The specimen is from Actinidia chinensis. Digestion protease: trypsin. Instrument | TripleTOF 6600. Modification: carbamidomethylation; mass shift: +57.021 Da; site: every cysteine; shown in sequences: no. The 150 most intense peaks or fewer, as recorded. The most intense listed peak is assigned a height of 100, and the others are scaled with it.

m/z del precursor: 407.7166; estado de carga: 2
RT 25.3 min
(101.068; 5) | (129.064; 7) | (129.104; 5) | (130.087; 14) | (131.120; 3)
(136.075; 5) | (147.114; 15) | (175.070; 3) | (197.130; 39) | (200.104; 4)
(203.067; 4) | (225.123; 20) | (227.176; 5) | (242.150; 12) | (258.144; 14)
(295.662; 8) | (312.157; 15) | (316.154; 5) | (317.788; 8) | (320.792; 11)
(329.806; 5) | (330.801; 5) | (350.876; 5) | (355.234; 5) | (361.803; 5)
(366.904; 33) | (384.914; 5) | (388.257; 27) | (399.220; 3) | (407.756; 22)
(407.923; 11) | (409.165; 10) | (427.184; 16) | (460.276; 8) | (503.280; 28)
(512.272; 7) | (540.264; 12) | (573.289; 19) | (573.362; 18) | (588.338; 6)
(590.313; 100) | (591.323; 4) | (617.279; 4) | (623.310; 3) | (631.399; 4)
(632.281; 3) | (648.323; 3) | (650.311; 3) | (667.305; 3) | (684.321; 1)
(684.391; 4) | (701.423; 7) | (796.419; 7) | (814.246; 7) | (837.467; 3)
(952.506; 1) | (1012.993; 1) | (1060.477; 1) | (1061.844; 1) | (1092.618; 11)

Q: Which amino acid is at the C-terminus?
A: Lysine, symbol K.

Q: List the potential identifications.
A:
* [-17.0265]-QLSDLQK: 0.90

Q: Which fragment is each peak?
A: 590.313 y5 | 197.130 a2 | 503.280 y4 | 388.257 y3 | 225.123 b2 | 573.289 y5-NH3 | 427.184 b4 | 147.114 y1 | 312.157 b3 | 130.087 y1-NH3 | 258.144 y2-NH3 | 242.150 int LQ | 540.264 b5 | 295.662 y5^2 | 512.272 a5 | 129.104 y1-H2O | 316.154 int LSD | 203.067 int SD | 175.070 int SD-CO | 650.311 b6-H2O